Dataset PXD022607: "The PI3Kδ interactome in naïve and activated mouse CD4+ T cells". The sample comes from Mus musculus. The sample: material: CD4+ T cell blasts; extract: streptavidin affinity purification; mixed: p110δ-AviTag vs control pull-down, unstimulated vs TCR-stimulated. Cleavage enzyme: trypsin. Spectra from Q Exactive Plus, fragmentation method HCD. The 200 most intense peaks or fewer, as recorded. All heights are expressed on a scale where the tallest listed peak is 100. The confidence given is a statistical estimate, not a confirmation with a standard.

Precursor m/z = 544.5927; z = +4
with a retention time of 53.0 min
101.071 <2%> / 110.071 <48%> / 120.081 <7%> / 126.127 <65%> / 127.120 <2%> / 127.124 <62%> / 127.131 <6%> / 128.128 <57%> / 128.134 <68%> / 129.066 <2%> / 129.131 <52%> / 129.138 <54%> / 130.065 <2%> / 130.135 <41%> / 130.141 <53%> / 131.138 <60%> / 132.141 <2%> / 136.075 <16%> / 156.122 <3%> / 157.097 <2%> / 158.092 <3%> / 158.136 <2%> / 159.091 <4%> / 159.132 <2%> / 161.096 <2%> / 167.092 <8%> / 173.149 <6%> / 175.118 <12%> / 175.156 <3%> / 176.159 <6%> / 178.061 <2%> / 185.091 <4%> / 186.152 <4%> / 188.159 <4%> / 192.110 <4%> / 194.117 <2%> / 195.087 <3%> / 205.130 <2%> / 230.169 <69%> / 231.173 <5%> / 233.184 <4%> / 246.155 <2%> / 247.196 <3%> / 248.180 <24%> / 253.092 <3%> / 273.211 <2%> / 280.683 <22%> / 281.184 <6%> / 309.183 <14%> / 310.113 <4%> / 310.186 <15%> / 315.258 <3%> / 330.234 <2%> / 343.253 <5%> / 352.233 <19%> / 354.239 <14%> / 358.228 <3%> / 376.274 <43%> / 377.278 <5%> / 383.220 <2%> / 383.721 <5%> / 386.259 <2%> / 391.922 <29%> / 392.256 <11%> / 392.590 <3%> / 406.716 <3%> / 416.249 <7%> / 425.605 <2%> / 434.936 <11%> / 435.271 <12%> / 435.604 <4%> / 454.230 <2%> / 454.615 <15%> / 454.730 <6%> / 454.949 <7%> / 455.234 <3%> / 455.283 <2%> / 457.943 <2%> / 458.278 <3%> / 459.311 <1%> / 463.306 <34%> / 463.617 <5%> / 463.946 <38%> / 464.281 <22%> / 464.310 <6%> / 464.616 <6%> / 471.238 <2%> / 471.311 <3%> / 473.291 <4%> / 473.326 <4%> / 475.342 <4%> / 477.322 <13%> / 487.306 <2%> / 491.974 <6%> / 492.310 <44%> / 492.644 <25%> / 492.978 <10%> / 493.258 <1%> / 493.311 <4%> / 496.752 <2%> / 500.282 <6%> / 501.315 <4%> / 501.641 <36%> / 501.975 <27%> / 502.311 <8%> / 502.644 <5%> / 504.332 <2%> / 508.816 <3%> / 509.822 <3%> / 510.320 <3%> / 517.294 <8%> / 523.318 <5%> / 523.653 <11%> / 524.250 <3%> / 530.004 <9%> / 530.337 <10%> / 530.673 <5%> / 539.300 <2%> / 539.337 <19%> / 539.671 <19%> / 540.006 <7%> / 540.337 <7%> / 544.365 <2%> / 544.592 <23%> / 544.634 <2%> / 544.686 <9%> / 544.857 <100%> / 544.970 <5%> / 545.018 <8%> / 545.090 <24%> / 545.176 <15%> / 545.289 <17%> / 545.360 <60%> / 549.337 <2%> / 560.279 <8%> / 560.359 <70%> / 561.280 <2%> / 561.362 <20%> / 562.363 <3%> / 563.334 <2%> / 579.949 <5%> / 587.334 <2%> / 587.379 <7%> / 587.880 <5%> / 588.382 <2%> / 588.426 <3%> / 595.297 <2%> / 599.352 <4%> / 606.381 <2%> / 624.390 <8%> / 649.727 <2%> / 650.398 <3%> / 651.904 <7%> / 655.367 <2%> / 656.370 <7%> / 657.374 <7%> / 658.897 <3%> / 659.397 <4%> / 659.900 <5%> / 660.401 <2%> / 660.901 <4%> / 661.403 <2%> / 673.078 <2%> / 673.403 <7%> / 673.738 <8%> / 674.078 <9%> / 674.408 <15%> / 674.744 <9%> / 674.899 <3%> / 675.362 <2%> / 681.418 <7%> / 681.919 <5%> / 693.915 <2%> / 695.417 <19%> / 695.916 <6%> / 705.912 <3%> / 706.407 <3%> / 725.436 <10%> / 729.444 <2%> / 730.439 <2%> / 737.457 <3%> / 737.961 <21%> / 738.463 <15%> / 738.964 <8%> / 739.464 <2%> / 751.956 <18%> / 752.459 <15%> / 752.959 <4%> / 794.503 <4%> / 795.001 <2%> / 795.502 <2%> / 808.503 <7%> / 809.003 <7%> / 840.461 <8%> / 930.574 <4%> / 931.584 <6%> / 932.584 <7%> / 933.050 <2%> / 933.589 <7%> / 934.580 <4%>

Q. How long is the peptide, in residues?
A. It contains 11 residues.

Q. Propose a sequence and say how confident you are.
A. [+229.1629]-NK[+229.1629]K[+229.1629]DESLLPSK[+229.1629]
Assignment confidence: firm, 98%

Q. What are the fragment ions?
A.
tag reporter	126.127
tag reporter	127.120
tag reporter	127.124
tag reporter	127.131
tag reporter	128.128
tag reporter	128.134
tag reporter	129.131
tag reporter	129.138
tag reporter	130.135
tag reporter	130.141
tag reporter	131.138
tag reporter isotope	132.141
internal-PS-CO	157.097
internal-PS	185.091
whole tag	230.169
whole tag isotope	231.173
y3++	280.683
y3++ isotope	281.184
y1+	376.274
y1+ isotope	377.278
b4+++	391.922
b4+++ isotope	392.256
b4+++ 2nd isotope	392.590
b5+++	434.936
b5+++ isotope	435.271
b5+++ 2nd isotope	435.604
y2+	463.306
b6+++	463.946
b6+++ isotope	464.281
b6+++ 2nd isotope	464.616
internal-K[+229.1629]D	473.291
b7+++	501.641
b7+++ isotope	501.975
b7+++ 2nd isotope	502.311
b7+++ 3rd isotope	502.644
b8+++	539.337
b8+++ isotope	539.671
b8+++ 2nd isotope	540.006
b8+++ 3rd isotope	540.337
prec++++	544.592
y3+	560.359
y3+ isotope	561.362
y3+ 2nd isotope	562.363
b4++	587.379
b4++ isotope	587.880
b4++ 2nd isotope	588.382
b5++	651.904
b6++	695.417
b6++ isotope	695.916
b7++	751.956
b7++ isotope	752.459
b7++ 2nd isotope	752.959
b8++	808.503
b8++ isotope	809.003

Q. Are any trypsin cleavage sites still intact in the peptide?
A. 2, C-terminal to K2 and K3.